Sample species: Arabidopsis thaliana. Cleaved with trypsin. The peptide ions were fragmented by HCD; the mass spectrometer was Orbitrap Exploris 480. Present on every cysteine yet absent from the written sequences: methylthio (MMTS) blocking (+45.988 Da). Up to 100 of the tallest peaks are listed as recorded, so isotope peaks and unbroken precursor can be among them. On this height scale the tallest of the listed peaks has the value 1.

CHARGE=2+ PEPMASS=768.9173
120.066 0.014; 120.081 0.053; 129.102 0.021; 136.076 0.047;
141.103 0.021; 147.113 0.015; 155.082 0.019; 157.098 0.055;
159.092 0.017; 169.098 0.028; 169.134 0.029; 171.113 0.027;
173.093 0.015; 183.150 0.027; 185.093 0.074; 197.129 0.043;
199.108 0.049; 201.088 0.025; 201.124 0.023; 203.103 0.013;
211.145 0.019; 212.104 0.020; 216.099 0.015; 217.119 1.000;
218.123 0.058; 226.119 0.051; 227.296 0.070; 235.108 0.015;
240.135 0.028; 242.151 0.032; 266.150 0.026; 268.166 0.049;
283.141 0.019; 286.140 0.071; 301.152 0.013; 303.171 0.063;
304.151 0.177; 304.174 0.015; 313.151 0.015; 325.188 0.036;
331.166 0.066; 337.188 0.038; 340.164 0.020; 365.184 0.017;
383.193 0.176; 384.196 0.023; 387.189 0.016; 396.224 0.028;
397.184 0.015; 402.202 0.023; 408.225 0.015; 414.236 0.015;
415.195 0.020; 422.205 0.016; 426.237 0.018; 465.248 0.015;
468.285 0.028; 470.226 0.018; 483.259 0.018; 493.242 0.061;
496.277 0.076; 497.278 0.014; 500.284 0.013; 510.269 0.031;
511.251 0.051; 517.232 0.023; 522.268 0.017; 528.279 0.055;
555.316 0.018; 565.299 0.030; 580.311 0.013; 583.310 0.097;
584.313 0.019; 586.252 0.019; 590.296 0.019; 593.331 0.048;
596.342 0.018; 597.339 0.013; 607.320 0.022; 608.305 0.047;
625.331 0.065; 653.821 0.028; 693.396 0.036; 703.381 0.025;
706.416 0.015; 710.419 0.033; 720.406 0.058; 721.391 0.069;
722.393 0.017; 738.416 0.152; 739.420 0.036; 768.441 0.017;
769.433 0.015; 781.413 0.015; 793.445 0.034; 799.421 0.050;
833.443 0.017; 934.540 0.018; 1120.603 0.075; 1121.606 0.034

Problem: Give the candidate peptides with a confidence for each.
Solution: IGAATNPIPVADISPT
Chance of being right: 0.99
Runners-up: -

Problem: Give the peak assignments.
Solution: y1 120.066 | y2 217.119 | y3 304.151 | y8 799.421 | b2 171.113 | b3 242.151 | b5 414.236 | b6 528.279 | b7 625.331 | b8 738.416 | b10 934.540 | b12 1120.603 | y2-H2O 199.108 | y3-H2O 286.140 | y8-H2O 781.413 | b5-H2O 396.224 | b6-H2O 510.269 | b6-NH3 511.251 | b7-H2O 607.320 | b7-NH3 608.305 | b8-H2O 720.406 | b8-NH3 721.391 | a6 500.284 | a7 597.339 | a8 710.419 | int(AT-H2O) 155.082 | int(SP-CO) 157.098 | int(PV-CO) 169.134 | int(AT) 173.093 | int(PI-CO) 183.150 | int(SP) 185.093 | int(PV) 197.129 | int(IS) 201.124 | int(PI) 211.145 | int(NP) 212.104 | int(TN) 216.099 | int(PVA) 268.166 | int(GAAT) 301.152 | int(TNP) 313.151 | int(NPI) 325.188 | int(PVAD) 383.193 | int(ADIS) 387.189 | int(TNPI) 426.237 | int(PVADI) 496.277 | int(PVADIS) 583.310 | int(PIPVAD) 593.331 | y2 isotope 218.123 | int(PVAD) isotope 384.196 | int(PVADI) isotope 497.278 | int(PVADIS) isotope 584.313 | b8-NH3 isotope 722.393 | b8 isotope 739.420 | b12 isotope 1121.606

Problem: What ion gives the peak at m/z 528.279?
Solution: The peak at m/z 528.279 is b6: the first 6 residues (IGAATN), charge 1+.

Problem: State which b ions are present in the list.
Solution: b2, b3, b5, b6, b7, b8, b10 and b12.